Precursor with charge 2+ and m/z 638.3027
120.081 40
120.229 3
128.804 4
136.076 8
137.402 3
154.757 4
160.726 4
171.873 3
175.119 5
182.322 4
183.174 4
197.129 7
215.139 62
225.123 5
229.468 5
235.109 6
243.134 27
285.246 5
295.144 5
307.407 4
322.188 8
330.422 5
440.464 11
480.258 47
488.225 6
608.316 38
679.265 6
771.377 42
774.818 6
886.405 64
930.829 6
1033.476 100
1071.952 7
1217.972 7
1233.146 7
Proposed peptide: EIFDYQSAFR - 99%
Molecular formula: C59H82N14O18; Theoretical neutral mass: 1274.5932 Da; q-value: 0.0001; Neutral mass: 1274.591 Da; Order not fixed by the main ion series: E1-I2, S7-A8
Labelled peaks: 1033.476 -> y_8 | 886.405 -> y_7 | 215.139 -> a_2 | 480.258 -> y_4 | 771.377 -> y_6 | 120.081 -> immonium F | 608.316 -> y_5 | 243.134 -> b_2 | 322.188 -> y_2 | 136.076 -> immonium Y | 175.119 -> y_1 | 225.123 -> b_2-18

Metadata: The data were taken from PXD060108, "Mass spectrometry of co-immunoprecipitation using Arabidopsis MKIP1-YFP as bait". The sample was taken from Arabidopsis thaliana. Co-immunoprecipitation with anti-YFP beads coupled to shotgun proteomics was used to identify proteins bound to the plastid protein MKIP1 in Arabidopsis lines expressing MKIP1-YFP, with untransformed wild-type (Col-0) plants as controls. Three independent experiments with multiple replicate plants were analysed separately. Sample details: strain: Col-0; extract: anti-YFP co-immunoprecipitate. The peptides result from digestion with trypsin. For these measurements the instrument was Q Exactive. Note that fragments of known charge are reported as if singly charged.